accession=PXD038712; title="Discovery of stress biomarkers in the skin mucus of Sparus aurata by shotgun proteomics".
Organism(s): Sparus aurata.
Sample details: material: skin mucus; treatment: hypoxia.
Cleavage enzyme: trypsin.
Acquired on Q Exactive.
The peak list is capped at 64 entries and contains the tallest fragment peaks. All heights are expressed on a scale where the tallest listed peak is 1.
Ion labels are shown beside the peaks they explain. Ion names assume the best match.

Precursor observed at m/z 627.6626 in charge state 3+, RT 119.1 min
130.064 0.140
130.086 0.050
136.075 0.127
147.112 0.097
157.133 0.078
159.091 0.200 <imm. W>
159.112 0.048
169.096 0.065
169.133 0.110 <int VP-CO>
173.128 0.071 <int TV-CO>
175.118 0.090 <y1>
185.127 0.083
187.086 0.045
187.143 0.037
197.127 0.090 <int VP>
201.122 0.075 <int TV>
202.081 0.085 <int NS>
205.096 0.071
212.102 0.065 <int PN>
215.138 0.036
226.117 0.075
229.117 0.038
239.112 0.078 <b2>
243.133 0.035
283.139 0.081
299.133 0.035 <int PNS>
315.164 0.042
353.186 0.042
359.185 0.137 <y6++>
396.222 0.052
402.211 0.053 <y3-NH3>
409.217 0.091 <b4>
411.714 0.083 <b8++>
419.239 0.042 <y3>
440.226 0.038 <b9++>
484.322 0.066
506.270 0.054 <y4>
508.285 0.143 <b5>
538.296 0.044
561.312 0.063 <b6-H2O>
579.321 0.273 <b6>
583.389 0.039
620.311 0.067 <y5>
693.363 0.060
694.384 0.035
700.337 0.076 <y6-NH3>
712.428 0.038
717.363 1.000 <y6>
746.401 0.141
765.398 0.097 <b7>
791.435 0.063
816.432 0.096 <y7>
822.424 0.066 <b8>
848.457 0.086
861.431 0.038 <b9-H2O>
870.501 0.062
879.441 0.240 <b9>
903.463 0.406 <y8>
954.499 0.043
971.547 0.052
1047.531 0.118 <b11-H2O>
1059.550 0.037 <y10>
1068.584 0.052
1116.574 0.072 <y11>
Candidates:
#1 HTVAVAWGGVSVPNSPFR (prob. 0.99)
Mods: none; Molecular formula: C86H129N25O23; Precursor mass error: -1.8 ppm; Bonds covered: 14 of 17; Precursor neutral mass: 1879.966 Da